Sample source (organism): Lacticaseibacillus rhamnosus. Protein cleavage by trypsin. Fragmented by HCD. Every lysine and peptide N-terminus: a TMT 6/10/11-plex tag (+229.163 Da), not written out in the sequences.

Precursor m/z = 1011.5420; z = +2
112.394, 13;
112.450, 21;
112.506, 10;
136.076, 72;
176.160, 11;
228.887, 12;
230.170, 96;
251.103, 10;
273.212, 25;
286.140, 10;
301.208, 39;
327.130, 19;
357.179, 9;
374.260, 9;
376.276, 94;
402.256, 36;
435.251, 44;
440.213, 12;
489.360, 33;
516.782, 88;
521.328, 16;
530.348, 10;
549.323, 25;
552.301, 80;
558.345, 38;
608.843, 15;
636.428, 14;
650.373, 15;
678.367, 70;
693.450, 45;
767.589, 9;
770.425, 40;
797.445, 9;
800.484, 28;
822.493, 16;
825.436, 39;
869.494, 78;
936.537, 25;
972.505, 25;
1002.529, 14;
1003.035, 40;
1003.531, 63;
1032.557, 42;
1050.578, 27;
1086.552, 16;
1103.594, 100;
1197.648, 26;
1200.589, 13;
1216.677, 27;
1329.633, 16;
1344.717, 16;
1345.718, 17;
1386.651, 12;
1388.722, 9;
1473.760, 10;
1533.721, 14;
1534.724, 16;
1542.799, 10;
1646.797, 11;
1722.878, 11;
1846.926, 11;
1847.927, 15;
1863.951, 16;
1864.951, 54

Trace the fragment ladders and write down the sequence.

Precursor m/z 1011.5420, charge 2+, neutral mass 2021.069 Da.

Starting from water plus a proton (19.018), the y series reads from the C-terminus:
y1 376.276: +357.258 = K(+229.16)
y2 489.360: +113.084 = L/I
y3 636.428: +147.068 = F
y4 693.450: +57.022 = G
y5 822.493: +129.043 = E
y6 936.537: +114.044 = N
y7 1050.578: +114.041 = N
y8 1197.648: +147.070 = F
y9 1344.717: +147.069 = F
y10 1473.760: +129.043 = E
From the last y ion to the intact peptide (MH+): 548.32 = a gap that fits R + Y, after taking off the terminal +229.16 (order open)

Start at 1.007 (a proton) and follow the b series from the N-terminus:
b1 301.208: +300.201 = A with the terminal +229.16
b2 402.256: +101.048 = T
b3 549.323: +147.067 = F
b4 678.367: +129.044 = E
b5 825.436: +147.069 = F
b6 972.505: +147.069 = F
b7 1086.552: +114.047 = N
b8 1200.589: +114.037 = N
b9 1329.633: +129.044 = E
b10 1386.651: +57.018 = G
b11 1533.721: +147.070 = F
b12 1646.797: +113.076 = L/I
MH+ minus water minus the last b ion: 357.27 = K(+229.16)

The matched peptide is ATFEFFNNEGFIK, calculated mass 2021.066 Da. Note that the steps do not separate L from I.

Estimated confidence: very strong
Fragment matches:
- tag ion, 230.170
- a1, 273.212
- b1, 301.208
- a2, 374.260
- y1, 376.276
- b2, 402.256
- y2, 489.360
- y7-18^2, 516.782
- a3, 521.328
- b3, 549.323
- y3, 636.428
- a4, 650.373
- b4, 678.367
- y4, 693.450
- a5, 797.445
- y5, 822.493
- b5, 825.436
- y6, 936.537
- b6, 972.505
- precursor-18^2, 1002.529
- precursor-17^2, 1003.035
- precursor-17^2 isotope, 1003.531
- y7, 1050.578
- b7, 1086.552
- y8, 1197.648
- b8, 1200.589
- b9, 1329.633
- y9, 1344.717
- y9 isotope, 1345.718
- b10, 1386.651
- y10, 1473.760
- b11, 1533.721
- b11 isotope, 1534.724
- b12, 1646.797